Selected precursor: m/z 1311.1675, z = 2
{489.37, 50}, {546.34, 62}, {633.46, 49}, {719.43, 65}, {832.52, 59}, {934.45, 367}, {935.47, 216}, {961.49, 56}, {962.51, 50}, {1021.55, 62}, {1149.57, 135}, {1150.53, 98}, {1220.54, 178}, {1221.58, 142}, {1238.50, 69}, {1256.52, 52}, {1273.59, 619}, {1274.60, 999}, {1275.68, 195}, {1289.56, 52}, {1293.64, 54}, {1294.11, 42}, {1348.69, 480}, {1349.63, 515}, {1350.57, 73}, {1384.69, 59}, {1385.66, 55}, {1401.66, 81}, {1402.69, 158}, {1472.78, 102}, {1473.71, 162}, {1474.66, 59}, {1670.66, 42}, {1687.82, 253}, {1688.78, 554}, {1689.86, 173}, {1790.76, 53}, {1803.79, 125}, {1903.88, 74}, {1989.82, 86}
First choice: [TMTpro]-ALGSWDSQAQPSQEIQFTPAR (99%)
PTMs: a TMTpro tag on the N-terminus | Chemical formula: C109[13C]7H178N30[15N]2O37 | Theoretical neutral mass: 2620.3206 Da | Precursor mass error: -0.1 ppm | Explained intensity: 48% | Bond coverage: 11 of 20 | From protein: Aconitate hydratase (KY5_6133, A0A291QHG3) | Residues whose order the peaks leave open: A1-L2, W5-D6, P11-Q13, Q16-R21
Peak assignments: 489.37 -> b2, 546.34 -> b3, 633.46 -> b4, 719.43 -> y6, 832.52 -> y7, 934.45 -> b6, 935.47 -> b6 isotope, 961.49 -> y8, 1021.55 -> b7, 1149.57 -> b8, 1150.53 -> b8 isotope, 1220.54 -> b9, 1221.58 -> b9 isotope, 1256.52 -> y11-17, 1273.59 -> y11, 1348.69 -> b10, 1384.69 -> y12-17, 1385.66 -> y12-17 isotope, 1401.66 -> y12, 1472.78 -> y13, 1670.66 -> y15-17, 1687.82 -> y15

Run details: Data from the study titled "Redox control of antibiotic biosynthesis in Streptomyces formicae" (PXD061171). Sample from Streptomyces formicae. The sample: material: whole-cell biomass; medium: SFM agar; time: 5 days growth. Proteins were subjected to digestion with trypsin. Fragmentation by CID; spectra measured on Orbitrap Eclipse. Fragments were measured at unit resolution, so match them within 0.5 m/z.